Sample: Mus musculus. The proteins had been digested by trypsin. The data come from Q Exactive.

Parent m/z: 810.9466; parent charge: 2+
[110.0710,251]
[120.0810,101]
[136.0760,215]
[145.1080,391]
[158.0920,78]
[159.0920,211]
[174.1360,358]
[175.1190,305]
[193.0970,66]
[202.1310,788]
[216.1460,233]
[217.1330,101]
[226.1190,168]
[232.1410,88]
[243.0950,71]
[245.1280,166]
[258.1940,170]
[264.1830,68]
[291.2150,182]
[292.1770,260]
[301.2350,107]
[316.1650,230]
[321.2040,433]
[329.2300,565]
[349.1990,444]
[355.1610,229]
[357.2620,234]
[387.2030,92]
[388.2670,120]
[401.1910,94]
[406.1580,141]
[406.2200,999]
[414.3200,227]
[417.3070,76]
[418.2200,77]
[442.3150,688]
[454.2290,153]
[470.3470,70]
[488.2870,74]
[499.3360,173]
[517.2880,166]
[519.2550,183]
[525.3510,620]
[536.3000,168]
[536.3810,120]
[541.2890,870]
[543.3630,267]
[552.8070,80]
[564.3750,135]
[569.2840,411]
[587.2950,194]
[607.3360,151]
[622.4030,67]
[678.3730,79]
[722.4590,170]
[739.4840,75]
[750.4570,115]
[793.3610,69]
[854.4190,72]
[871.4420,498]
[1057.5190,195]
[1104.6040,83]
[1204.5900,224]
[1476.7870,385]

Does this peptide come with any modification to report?
Yes, the peptide is modified: an iTRAQ 4-plex tag on the N-terminus and an iTRAQ 4-plex tag on K1.

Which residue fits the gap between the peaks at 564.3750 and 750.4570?
The gap equals 186.0820 and corresponds to tryptophan (W), which has a residue mass of 186.0793.

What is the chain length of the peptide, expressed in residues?
Residues: 10.

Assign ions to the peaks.
175.1190 = y1 +R, 232.1410 = y2 +G, 418.2200 = y3 +W, 517.2880 = y4 +V, 871.4420 = y7 +PQE, 1057.5190 = y8 +W, 1204.5900 = y9 +F, 417.3070 = b1 +[+144.1021]-K[+144.1021], 564.3750 = b2 +F, 750.4570 = b3 +W, 488.2870 = b5²⁺ +PQ, 1104.6040 = b6 +E, 552.8070 = b6²⁺, 158.0920 = y1-NH3, 401.1910 = y3-NH3, 854.4190 = y7-NH3, 536.3810 = a2, 722.4590 = a3, 120.0810 = imm(F), 159.0920 = imm(W), 145.1080 = tag ion

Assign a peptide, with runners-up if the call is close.
[+144.1021]-K[+144.1021]FWPQEVWGR, probability 0.99

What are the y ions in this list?
y1, y2, y3, y4, y7, y8 and y9.